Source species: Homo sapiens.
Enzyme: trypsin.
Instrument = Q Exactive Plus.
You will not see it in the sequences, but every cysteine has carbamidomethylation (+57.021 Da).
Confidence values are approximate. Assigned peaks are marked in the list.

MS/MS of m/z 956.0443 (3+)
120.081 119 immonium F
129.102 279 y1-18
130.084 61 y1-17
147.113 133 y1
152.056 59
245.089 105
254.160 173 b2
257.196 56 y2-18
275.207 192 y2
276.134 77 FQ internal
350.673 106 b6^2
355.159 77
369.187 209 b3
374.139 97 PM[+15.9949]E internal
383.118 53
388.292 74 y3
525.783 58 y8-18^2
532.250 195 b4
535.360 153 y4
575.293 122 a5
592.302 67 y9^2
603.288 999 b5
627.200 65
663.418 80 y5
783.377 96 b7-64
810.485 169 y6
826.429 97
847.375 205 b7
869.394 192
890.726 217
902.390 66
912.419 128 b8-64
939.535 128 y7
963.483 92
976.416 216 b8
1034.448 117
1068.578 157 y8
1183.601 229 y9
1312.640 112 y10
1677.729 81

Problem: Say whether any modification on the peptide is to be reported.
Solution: Yes. Modification list: oxidation on M7, phosphorylation on S9 and phosphorylation on S10.

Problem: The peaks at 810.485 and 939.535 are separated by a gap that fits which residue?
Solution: A residue mass of 129.043, that of glutamate (E), matches the observed gap of 129.050.

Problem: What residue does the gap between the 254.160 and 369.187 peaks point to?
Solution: A residue mass of 115.027, that of aspartate (D), matches the observed gap of 115.027.

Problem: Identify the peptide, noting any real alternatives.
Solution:
  RPDYAPM[+15.9949]ES[+79.9663]S[+79.9663]DEEDEEFQFIKK [high]

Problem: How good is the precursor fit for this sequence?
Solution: Calculation gives m/z 956.0449, hence an error of -0.7 ppm.